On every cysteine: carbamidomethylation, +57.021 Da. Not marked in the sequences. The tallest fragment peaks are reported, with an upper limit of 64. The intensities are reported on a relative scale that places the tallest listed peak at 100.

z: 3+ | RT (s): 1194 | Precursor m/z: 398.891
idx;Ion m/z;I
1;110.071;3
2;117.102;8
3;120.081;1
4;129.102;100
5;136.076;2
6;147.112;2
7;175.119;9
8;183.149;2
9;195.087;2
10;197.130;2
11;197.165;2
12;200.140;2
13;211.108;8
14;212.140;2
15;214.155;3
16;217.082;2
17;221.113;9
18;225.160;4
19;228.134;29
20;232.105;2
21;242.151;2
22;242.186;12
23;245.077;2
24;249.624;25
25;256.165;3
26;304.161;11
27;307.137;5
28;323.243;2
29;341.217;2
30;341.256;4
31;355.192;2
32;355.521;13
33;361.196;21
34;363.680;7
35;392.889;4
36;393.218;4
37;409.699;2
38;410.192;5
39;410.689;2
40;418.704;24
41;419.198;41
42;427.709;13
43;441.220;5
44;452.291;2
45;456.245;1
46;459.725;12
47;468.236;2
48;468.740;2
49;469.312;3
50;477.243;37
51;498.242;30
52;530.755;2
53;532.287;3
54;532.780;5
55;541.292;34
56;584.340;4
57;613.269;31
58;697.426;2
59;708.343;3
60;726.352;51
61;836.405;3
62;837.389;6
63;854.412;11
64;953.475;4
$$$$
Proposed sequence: LKVQLDGHER (firm)
Molecular formula: C51H87N17O16 | Explained intensity: 72% | Bonds covered: 9 of 9 | Neutral mass: 1193.651 Da
What each peak is: 110.071 H immonium | 175.119 y1 | 195.087 int(GH) | 200.140 int(VQ-CO) | 214.155 int(QL-CO) | 221.113 y3^2 | 225.160 b2-NH3 | 228.134 int(VQ) | 242.151 int(QL) | 242.186 b2 | 249.624 y4^2 | 304.161 y2 | 307.137 y5^2 | 323.243 b3-H2O | 341.217 int(VQL) | 341.256 b3 | 361.196 y9^3 | 363.680 y6^2 | 392.889 precursor-H2O^3 | 393.218 precursor-NH3^3 | 418.704 y7-H2O^2 | 419.198 y7-NH3^2 | 427.709 y7^2 | 441.220 y3 | 452.291 b4-NH3 | 456.245 int(VQLD) | 468.236 y8-H2O^2 | 468.740 y8-H2O^2 iso1 | 469.312 b4 | 477.243 y8^2 | 498.242 y4 | 532.287 y9-H2O^2 | 532.780 y9-NH3^2 | 541.292 y9^2 | 613.269 y5 | 697.426 b6 | 708.343 y6-H2O | 726.352 y6 | 836.405 y7-H2O | 837.389 y7-NH3 | 854.412 y7 | 953.475 y8

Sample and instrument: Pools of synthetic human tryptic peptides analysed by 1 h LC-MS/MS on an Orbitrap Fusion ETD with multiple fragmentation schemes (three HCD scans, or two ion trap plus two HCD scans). Ion dissociation was performed by HCD. Origin: chemical peptide synthesis.